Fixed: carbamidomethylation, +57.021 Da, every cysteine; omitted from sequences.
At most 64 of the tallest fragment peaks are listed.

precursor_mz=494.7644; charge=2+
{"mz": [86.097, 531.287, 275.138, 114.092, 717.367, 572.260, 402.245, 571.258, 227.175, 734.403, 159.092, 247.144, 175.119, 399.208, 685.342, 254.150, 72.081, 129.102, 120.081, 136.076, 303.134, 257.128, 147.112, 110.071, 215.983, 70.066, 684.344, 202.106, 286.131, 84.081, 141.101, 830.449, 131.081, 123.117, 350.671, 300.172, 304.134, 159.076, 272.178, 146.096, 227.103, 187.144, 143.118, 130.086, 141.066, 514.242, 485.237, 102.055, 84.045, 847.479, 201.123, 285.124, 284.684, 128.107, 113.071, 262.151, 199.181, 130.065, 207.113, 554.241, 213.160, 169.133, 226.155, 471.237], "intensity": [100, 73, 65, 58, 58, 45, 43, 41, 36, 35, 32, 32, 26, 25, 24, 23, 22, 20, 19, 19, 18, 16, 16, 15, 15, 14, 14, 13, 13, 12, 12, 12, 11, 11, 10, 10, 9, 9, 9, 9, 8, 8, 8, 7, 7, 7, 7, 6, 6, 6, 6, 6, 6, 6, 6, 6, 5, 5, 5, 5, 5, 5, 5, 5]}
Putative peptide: GTLWEGGIR
Confidence: confident, 99%
Next best: none
Mods: none | Calculated mass: 987.5138 Da | Mass error: +0.5 ppm | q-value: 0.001 | Protein: Arylsulfatase B (Arsb, P50429) | Location: 320-328 | Protein's organism: Mus musculus
Assignments:
175.12  y1
402.25  y4
531.29  y5
717.37  y6
830.45  y7
159.08  b2
350.67  y6-NH3²⁺
141.07  b2-H2O
254.15  b3-H2O
131.08  a2
84.05  imm(E-H2O)
86.10  imm(L/I)
102.06  imm(E)
159.09  imm(W)

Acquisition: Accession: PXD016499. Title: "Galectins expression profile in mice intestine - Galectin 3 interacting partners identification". The sample originates from Mus musculus. Experimental condition: strain: C57BL/6; material: jejunum enterocytes. Cleavage enzyme: trypsin. Note that fragmentation was by HCD.